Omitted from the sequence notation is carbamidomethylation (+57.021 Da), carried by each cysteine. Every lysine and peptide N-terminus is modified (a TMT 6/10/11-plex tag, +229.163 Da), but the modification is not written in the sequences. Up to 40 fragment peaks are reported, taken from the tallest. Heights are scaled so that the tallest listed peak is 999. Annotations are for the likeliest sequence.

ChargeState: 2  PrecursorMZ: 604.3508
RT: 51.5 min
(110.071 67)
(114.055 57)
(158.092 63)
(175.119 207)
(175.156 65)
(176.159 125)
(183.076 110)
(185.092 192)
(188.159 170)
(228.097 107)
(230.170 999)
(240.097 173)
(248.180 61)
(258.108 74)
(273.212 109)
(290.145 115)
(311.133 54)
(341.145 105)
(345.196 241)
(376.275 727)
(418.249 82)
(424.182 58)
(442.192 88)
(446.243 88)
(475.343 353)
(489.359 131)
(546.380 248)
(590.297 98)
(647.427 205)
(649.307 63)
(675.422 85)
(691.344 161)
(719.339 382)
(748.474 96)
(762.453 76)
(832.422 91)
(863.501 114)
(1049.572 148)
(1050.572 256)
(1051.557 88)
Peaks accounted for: 376.275 is y1, 489.359 is y2, 675.422 is y4, 762.453 is y5, 863.501 is y6, 345.196 is b1, 446.243 is b2, 590.297 is b4, 719.339 is b5, 832.422 is b6, 418.249 is a2, 691.344 is a5, 230.170 is cleaved tag
Likeliest peptide: DTSGEIK (0.99)
Modifications: only the fixed ones | Monoisotopic mass: 1206.6862 Da | Error: +0.7 ppm | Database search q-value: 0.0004 | Taxon: Homo sapiens | Observed mass: 1206.687 Da | Residues the ladder does not order: none

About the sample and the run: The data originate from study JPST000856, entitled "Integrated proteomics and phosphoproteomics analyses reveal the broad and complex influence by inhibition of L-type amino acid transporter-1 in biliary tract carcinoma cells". Sample origin: Homo sapiens. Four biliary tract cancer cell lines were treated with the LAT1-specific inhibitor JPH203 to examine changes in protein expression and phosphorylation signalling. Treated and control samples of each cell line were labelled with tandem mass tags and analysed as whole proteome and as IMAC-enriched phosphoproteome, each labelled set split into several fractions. Conditions of this sample: strain: KKU-213; material: biliary tract cancer cells; extract: whole proteome. Cleaved with trypsin. The mass spectrometer used for acquisition was Q Exactive.